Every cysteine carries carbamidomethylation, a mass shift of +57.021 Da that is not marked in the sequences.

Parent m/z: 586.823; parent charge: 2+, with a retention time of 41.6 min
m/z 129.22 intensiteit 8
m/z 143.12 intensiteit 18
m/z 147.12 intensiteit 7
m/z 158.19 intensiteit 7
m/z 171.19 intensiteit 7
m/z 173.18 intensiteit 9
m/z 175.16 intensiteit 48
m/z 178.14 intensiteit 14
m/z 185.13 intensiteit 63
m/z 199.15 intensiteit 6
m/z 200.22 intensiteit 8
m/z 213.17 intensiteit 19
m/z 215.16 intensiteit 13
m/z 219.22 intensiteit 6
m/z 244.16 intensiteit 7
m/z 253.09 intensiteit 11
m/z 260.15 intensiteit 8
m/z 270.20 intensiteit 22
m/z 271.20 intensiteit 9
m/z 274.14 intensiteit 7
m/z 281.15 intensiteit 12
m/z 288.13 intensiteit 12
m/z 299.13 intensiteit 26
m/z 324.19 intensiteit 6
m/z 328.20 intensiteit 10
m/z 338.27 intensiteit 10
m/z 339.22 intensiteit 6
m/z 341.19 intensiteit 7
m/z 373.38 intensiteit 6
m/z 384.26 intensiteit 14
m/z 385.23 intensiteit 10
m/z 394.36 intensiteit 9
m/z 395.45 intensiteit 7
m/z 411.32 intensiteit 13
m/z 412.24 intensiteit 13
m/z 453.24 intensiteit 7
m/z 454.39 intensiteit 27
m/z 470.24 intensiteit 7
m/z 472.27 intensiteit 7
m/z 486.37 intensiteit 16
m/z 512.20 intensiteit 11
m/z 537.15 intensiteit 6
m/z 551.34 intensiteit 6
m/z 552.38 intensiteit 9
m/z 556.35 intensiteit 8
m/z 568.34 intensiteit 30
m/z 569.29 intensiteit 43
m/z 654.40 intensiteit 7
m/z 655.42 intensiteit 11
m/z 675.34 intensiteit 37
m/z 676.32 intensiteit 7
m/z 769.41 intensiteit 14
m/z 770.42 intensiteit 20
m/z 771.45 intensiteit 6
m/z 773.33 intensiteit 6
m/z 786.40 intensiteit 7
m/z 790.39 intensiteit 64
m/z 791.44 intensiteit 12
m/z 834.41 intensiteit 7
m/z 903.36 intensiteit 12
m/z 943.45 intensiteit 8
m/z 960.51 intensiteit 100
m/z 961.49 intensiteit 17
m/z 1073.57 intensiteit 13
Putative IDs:
1. VLGIDYTHVR | 99%
Share of listed intensity explained: 49%; Bonds covered: 9 of 9; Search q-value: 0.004; From protein: Sodium/hydrogen exchanger 1 (SLC9A1, P19634); Protein positions: 91-100; Protein's organism: Homo sapiens; Neutral mass: 1171.631 Da
Labelled peaks: y8 = 960.51; y6 = 790.39; a2 = 185.13; y1 = 175.16; y5 = 675.34; b3 = 270.20; b2 = 213.17; y8 M+1 = 961.49; y9 = 1073.57; y3 = 411.32; y6 M+1 = 791.44; y7 = 903.36; y4 = 512.20; y5++ = 338.27; y8-NH3 = 943.45; y2 = 274.14; a5 = 470.24; y1-NH3 = 158.19; y5 M+1 = 676.32; y6-NH3 = 773.33

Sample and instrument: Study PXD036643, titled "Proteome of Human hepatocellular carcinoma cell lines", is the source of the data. The sample originates from Homo sapiens. Experimental condition: run type: fraction series; strain: HCCLM3; material: cultured cells; health: hepatocellular carcinoma; medium: DMEM with 10% fetal bovine serum; extract: whole-cell lysate tryptic peptides, high-pH reversed-phase fractionated; fraction: 5. The peptides come from proteins digested with trypsin. Spectra were recorded on Q Exactive HF using HCD fragmentation. Fragment masses are of low resolution, good to about 0.5 m/z.